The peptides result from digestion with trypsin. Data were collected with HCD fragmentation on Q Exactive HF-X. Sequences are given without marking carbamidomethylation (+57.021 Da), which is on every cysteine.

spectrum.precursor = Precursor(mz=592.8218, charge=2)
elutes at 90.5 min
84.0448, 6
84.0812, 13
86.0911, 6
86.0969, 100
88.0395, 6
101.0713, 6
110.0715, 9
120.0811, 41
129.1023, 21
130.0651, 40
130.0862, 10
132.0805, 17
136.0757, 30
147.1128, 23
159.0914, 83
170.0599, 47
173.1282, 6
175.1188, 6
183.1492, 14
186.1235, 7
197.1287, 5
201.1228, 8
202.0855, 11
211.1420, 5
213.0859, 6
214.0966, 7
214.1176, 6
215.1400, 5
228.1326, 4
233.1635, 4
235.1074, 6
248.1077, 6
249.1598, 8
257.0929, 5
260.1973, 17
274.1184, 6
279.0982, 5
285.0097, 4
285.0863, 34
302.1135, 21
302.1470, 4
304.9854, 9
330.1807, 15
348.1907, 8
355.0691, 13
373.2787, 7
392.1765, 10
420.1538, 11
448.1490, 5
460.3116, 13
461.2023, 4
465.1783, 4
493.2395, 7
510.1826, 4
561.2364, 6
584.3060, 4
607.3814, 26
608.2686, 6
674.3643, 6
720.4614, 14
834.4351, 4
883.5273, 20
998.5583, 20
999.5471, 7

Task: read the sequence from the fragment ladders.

The neutral mass of the precursor (m/z 592.8218, 2+) is 1183.629 Da.

y ladder as read from the C-terminus, with water plus a proton (19.018) as the base:
y1 147.1128: +128.0950 = K
y2 260.1973: +113.0845 = L/I
y3 373.2787: +113.0814 = L/I
y4 460.3116: +87.0329 = S
y5 607.3814: +147.0698 = F
y6 720.4614: +113.0800 = L/I
y7 883.5273: +163.0659 = Y
y8 998.5583: +115.0310 = D
What remains between the final y ion and the whole peptide (MH+)? 186.08 = W

b series, read from the N-terminus, beginning at a proton (1.007):
b2 302.1135: +301.1062 = a gap consistent with D + W
b3 465.1783: +163.0648 = Y

Peptide matched to the spectrum: WDYIFSIIK, computed mass 1183.628 Da. The steps do not tell L from I, so the letters chosen there are not shown by the ladders.

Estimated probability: 99%
Peaks accounted for: 84.0812 [immonium K-NH3], 86.0969 [immonium L/I], 88.0395 [immonium D], 120.0811 [immonium F], 129.1023 [y1-H2O], 130.0862 [y1-NH3], 136.0757 [immonium Y], 147.1128 [y1], 159.0914 [immonium W], 173.1282 [SI-CO internal], 201.1228 [SI internal], 235.1074 [FS internal], 260.1973 [y2], 274.1184 [a2], 279.0982 [DY internal], 302.1135 [b2], 330.1807 [IFS-H2O internal], 348.1907 [IFS internal], 373.2787 [y3], 460.3116 [y4], 465.1783 [b3], 584.3060 [precursor-NH3^2+], 607.3814 [y5], 720.4614 [y6], 883.5273 [y7], 998.5583 [y8]